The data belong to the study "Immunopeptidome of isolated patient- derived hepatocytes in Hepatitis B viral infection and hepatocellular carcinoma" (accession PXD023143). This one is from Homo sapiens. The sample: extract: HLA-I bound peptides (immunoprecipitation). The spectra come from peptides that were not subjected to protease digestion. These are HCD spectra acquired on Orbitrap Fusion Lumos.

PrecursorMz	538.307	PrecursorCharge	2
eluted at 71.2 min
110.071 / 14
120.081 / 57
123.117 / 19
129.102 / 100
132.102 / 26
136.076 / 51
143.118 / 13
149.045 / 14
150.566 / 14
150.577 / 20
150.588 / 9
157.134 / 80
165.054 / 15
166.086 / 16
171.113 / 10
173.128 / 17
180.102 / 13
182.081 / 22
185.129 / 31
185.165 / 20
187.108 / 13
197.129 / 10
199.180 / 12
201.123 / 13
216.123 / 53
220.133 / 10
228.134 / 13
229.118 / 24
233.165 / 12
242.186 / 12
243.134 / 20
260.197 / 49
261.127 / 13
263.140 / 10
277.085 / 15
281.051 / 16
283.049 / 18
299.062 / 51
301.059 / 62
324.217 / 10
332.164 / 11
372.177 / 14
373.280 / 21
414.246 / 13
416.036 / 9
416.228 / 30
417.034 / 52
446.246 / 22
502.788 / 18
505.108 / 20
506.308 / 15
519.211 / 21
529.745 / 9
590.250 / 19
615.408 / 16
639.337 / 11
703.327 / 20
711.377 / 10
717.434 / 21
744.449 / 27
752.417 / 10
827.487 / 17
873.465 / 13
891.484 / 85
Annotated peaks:
mz,ion
132.102,y1
260.197,y2
373.280,y3
615.408,y5
744.449,y6
891.484,y7
446.246,y7++
502.788,y8++
185.129,b2
332.164,b3
590.250,b5
703.327,b6
242.186,y2-H2O
827.487,y7-CH4SO
414.246,y7-CH4SO++
639.337,b6-CH4SO
752.417,b7-CH4SO
157.134,a2
506.308,prec-CH4SO++
372.177,EEI internal
519.211,LM(ox)EE internal
Proposed sequence: ALM(ox)EEILKL
Confidence: confident, 99%
Modifications: oxidation on M3
Chemical formula: C48H86N10O15S
Monoisotopic mass: 1074.5995 Da
Intensity explained: 36%
Bonds covered: 8 of 8
Order not shown by the fragments: none